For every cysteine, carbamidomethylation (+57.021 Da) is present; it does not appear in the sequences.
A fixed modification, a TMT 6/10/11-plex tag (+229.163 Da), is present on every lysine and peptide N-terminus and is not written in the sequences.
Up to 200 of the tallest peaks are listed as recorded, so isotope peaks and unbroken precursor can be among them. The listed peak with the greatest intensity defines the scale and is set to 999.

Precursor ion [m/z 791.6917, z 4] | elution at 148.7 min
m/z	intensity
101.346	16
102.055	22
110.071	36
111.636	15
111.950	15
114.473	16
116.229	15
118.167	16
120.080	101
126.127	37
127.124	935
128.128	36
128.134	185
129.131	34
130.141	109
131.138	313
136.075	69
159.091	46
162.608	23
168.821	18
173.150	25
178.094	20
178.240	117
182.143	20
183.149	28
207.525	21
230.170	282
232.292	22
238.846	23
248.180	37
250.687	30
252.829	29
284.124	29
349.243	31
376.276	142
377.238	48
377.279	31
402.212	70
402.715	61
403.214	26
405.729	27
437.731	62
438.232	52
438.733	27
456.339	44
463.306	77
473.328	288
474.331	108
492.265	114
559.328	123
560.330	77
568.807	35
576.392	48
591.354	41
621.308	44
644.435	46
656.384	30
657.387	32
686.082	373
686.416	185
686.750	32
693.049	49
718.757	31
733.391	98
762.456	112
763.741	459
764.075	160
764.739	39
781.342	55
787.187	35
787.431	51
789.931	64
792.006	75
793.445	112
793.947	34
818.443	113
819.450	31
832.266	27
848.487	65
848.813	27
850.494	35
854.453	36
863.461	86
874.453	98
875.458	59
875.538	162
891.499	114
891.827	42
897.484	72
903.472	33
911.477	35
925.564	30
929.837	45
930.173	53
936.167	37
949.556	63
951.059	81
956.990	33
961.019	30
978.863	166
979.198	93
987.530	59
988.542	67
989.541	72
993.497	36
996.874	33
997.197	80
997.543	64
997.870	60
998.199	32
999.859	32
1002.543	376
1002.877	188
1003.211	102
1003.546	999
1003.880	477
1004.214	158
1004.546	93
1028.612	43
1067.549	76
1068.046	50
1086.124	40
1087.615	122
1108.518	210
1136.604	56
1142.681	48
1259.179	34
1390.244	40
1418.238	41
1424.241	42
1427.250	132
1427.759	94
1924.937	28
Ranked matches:
1) FDECVLDKLGWVRPDLGELSK [confident, 99%]
Mods: only the fixed ones
Formula: C135[13C]12H234N31[15N]3O40S
Precursor mass error: +0.7 ppm
Bond coverage: 18 of 20
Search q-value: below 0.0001
From protein: NADH dehydrogenase [ubiquinone] 1 alpha subcomplex subunit 8 (NDUFA8, A0ABI7XNX8)
Taxon: Felis catus
Neutral mass: 3162.738 Da
Order not fixed by the main ion series: P14-D15, G17-E18
Identified fragments:
376.276  y1
463.306  y2
576.392  y3
762.456  y5
875.538  y6
1087.615  y8
793.445  y12²⁺
1028.612  y14²⁺
686.082  y14³⁺
1086.124  y15²⁺
1142.681  y16²⁺
848.487  y18³⁺
891.499  y19³⁺
929.837  y20³⁺
377.238  b1
492.265  b2
621.308  b3
781.342  b4
993.497  b6
1108.518  b7
733.391  b8²⁺
789.931  b9²⁺
818.443  b10²⁺
911.477  b11²⁺
961.019  b12²⁺
693.049  b13³⁺
763.741  b15³⁺
863.461  b18³⁺
1136.604  b15-NH3²⁺
349.243  a1
787.187  prec-H2O⁴⁺
787.431  prec-NH3⁴⁺
102.055  E immonium
120.080  F immonium
159.091  W immonium
230.170  cleaved tag
126.127  reporter
127.124  reporter
128.128  reporter
128.134  reporter
129.131  reporter
130.141  reporter
131.138  reporter
377.279  y1 iso1
686.416  y14³⁺ iso1
686.750  y14³⁺ iso2
764.075  b15³⁺ iso1
793.947  y12²⁺ iso1
891.827  y19³⁺ iso1
930.173  y20³⁺ iso1

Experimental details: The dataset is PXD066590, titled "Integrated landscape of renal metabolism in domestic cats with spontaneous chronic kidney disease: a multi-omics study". The sample was obtained from Felis catus. Experimental condition: material: kidney medulla. The peptides result from digestion with trypsin. The spectra were recorded on Orbitrap Fusion Lumos.